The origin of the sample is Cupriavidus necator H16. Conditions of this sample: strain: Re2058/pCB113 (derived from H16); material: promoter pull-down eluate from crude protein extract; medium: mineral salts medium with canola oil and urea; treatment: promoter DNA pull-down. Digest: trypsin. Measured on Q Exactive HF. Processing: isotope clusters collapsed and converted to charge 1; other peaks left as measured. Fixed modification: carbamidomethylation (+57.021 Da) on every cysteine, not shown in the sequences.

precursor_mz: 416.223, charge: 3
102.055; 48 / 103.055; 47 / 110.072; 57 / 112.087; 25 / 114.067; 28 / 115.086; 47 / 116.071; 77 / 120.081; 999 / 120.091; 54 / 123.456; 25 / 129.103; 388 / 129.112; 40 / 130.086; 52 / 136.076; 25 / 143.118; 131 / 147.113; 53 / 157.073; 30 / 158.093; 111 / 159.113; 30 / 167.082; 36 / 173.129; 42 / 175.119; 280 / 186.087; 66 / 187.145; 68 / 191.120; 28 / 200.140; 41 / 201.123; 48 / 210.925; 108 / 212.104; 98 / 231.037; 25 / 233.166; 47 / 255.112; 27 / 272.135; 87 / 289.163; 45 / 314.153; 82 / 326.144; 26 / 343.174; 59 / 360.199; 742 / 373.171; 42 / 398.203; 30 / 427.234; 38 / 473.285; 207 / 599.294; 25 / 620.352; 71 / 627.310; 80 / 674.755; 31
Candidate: AKDTPNFIANR
Estimated confidence: 99%
Molecular formula: C54H87N17O17
Calculated mass: 1245.6466 Da
Matched intensity: 63%
Bond coverage: 6 of 10
Organism: Cupriavidus necator
Order taken from the database: A1-K2, D3-N6
Identified fragments:
120.08	immonium F
360.20	y3
175.12	y1
473.29	y4
158.09	y1-NH3
212.10	internal-PN
272.14	y2-NH3
627.31	b6
620.35	y5
186.09	internal-AN
343.17	y3-NH3
289.16	y2
200.14	b2
129.11	immonium R
398.20	b4-H2O
112.09	immonium R-NH3